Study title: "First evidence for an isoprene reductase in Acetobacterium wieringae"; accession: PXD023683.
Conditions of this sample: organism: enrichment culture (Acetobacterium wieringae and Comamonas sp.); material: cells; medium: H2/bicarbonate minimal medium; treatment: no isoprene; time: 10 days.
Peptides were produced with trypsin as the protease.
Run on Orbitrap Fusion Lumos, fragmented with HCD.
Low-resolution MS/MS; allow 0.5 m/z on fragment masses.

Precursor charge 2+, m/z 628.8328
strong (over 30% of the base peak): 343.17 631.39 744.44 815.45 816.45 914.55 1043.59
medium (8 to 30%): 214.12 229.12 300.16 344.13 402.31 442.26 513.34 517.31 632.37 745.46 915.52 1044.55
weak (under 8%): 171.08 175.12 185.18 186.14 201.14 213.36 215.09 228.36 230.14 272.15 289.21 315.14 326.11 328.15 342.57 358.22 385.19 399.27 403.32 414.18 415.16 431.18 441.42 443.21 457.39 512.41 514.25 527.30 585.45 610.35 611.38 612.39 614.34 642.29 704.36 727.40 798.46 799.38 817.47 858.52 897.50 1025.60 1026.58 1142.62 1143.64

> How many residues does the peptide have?
11 residues.

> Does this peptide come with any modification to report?
Affirmative: carbamylation on the N-terminus.

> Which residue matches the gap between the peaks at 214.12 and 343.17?
A difference of 129.05 is observed; it matches glutamate (E), residue mass 129.04.

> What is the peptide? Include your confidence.
(carb)-AVEVALNDLNR (0.85)

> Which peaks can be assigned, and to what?
y(7) 815.45, b(3) 343.17, y(8) 914.55, y(6) 744.44, y(5) 631.39, y(7) isotope 816.45, y(9) 1043.59, b(4) 442.26, b(2) 214.12, y(8) isotope 915.52, y(6) isotope 745.46, b(5) 513.34, y(3) 402.31, y(9) isotope 1044.55, y(4) 517.31, y(5) isotope 632.37, a(4) 414.18, y(7)-NH3 798.46, y(2) 289.21, b(4) isotope 443.21, y(9)-H2O 1025.60, y(1) 175.12, y(6)-NH3 727.40, y(2)-NH3 272.15, y(5)-NH3 614.34, y(10) 1142.62, a(3) 315.14, b(5) isotope 514.25, y(8)-NH3 897.50, y(3)-NH3 385.19, y(10) isotope 1143.64, y(3) isotope 403.32, a(2) 186.14, y(7)-NH3 isotope 799.38

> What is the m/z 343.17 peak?
The peak at m/z 343.17 comes from b(3), that is, the first 3 residues (AVE), charge 1+.

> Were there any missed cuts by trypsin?
It has none.